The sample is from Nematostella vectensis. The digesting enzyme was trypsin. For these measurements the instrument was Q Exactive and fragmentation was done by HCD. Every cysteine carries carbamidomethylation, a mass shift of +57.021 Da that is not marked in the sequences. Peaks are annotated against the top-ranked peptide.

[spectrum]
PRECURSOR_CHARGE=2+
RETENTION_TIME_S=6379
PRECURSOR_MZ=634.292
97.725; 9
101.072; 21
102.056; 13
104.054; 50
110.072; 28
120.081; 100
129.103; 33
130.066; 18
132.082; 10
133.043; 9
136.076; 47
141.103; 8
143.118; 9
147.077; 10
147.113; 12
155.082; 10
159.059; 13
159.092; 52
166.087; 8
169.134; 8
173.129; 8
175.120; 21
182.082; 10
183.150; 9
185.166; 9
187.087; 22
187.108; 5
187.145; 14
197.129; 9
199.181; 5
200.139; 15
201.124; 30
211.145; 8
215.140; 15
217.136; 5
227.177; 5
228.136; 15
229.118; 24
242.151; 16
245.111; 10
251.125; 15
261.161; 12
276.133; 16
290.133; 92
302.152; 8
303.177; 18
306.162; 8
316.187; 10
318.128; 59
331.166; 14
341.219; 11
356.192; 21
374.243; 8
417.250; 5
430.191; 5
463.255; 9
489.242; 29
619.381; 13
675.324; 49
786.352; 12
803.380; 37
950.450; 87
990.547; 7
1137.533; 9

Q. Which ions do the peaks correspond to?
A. {"175.120": "y1", "303.177": "y2", "489.242": "y4", "675.324": "y5", "803.380": "y6", "950.450": "y7", "318.128": "b2", "786.352": "y6-NH3", "290.133": "a2", "276.133": "int FQ", "101.072": "Q immonium", "102.056": "E immonium", "104.054": "M immonium", "120.081": "F immonium", "159.092": "W immonium"}

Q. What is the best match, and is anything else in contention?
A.
1. MWFQWGEQR [high, 99%]

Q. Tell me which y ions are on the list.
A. y1, y2, y4, y5, y6 and y7.

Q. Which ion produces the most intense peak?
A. For m/z 120.081, the assignment is F immonium: the immonium ion of phenylalanine.